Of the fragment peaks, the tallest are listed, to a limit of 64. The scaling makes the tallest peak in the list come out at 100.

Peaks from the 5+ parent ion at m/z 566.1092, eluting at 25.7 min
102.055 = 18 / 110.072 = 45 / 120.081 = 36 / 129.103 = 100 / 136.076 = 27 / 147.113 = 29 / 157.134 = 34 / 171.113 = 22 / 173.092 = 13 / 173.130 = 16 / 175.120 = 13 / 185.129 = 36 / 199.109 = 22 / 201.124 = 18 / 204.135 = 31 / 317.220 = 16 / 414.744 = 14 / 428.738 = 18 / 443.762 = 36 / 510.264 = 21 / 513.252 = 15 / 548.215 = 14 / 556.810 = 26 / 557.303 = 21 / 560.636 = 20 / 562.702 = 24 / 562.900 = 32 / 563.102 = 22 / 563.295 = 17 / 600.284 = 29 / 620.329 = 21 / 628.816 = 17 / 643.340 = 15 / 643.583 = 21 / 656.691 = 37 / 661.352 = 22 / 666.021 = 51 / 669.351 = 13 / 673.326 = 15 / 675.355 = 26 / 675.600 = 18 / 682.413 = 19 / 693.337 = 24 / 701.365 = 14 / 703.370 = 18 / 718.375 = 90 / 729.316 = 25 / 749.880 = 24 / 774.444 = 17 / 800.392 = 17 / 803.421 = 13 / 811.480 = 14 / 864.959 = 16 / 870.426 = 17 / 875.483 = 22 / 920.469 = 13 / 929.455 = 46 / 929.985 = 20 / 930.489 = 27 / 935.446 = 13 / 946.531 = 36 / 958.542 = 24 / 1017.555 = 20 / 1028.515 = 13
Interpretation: KKYDLAHIESGAIFREHIGGGTELGK 0.90
Mods: none
Elemental formula: C126H200N36O38
Mass error: +9.6 ppm
Intensity explained: 41%
Bonds covered: 11 of 25
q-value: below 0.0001
Protein match: Adenylate kinase (adk, Q72AR0)
Measured neutral mass: 2825.510 Da
Residues whose order the peaks leave open: Y3-A6, I8-E9, S10-E16, G20-E23
Peak annotations:
- immonium E, 102.055
- immonium H, 110.072
- immonium F, 120.081
- b2(2+), 129.103
- immonium Y, 136.076
- y1, 147.113
- y2, 204.135
- y3, 317.220
- b7(2+), 428.738
- p-17(5+), 562.702
- p-17(5+)+i, 562.900
- p-17(5+)+2i, 563.102
- b16(3+), 620.329
- y7-18, 643.340
- y7, 661.352
- b17(3+), 666.021
- y20(3+), 703.370
- y8, 718.375
- y17(2+), 864.959
- y18-18(2+), 920.469

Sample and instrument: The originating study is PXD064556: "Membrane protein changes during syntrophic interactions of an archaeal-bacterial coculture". The study's record names Nitratidesulfovibrio vulgaris str. Hildenborough and Methanococcus maripaludis S2. Experimental condition: material: whole cells; medium: CCMA medium, anaerobic, 37 °C; time: stationary phase. The digesting enzyme was trypsin. Spectra were acquired by HCD fragmentation; the instrument was Orbitrap Exploris 480.